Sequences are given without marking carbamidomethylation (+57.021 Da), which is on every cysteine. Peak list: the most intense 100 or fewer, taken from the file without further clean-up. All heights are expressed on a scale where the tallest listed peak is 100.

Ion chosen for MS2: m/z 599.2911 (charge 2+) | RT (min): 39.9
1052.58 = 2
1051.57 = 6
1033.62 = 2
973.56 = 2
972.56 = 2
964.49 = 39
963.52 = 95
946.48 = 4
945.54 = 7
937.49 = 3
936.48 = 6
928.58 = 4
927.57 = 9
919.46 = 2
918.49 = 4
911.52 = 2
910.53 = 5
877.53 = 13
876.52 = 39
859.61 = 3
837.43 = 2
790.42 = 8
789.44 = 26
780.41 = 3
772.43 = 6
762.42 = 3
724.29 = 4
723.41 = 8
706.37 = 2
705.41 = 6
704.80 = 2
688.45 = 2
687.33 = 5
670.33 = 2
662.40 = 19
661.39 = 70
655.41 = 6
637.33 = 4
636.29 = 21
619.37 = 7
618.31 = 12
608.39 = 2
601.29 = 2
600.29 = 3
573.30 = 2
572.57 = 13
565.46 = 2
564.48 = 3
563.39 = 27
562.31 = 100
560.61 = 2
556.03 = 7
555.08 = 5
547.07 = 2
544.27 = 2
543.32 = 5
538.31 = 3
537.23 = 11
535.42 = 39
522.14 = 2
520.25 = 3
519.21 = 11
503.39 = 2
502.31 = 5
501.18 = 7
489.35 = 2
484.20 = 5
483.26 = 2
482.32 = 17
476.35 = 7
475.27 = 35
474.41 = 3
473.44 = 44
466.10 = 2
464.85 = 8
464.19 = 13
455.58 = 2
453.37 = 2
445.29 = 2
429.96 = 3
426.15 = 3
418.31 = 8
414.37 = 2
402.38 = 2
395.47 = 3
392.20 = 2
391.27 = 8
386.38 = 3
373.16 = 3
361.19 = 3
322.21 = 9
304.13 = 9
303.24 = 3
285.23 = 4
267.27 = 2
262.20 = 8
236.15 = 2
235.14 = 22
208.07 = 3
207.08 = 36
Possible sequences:
#1 SFSSQVSGGVDK - confident
Molecular formula: C50H80N14O20
Calculated monoisotopic mass: 1196.5673 Da
Mass error: +0.3 ppm
Intensity explained: 76%
Bonds covered: 10 of 11
Protein: PB1 domain-containing protein (mhp683, Q5ZZM4)
Residues: 44-55
Taxon: Mesomycoplasma hyopneumoniae
What each peak is: a2 207.08, b2 235.14, y2 262.20, b3-H2O 304.13, b3 322.21, y3 361.19, b4-H2O 391.27, b4-H2O iso1 392.20, y4 418.31, y10-H2O++ 473.44, y5 475.27, y5 iso1 476.35, y10++ 482.32, b5-H2O 519.21, b5 537.23, b5 iso1 538.31, y6 562.31, y6 iso1 563.39, b6-H2O 618.31, b6 636.29, b6 iso1 637.33, y7 661.39, y7 iso1 662.40, b7-H2O 705.41, b7 723.41, b7 iso1 724.29, b8-H2O 762.42, y8-NH3 772.43, b8 780.41, y8 789.44, y8 iso1 790.42, b9 837.43, y9 876.52, y9 iso1 877.53, b10-H2O 918.49, b10 936.48, b10 iso1 937.49, y10-H2O 945.54, y10 963.52, y10 iso1 964.49, b11 1051.57, b11 iso1 1052.58

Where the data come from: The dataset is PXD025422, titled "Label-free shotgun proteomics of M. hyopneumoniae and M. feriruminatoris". Species listed for the study: Mesomycoplasma hyopneumoniae 232 and Mycoplasma feriruminatoris. Sample details: strain: 232; material: cells; medium: Hayflick medium without glucose with 0.5% sodium pyruvate; time: 48 h growth. Digestion of the proteins employed trypsin. Peptides were fragmented with CID and the spectra were recorded on LTQ Orbitrap Velos. Fragment m/z values are accurate only to about 0.5.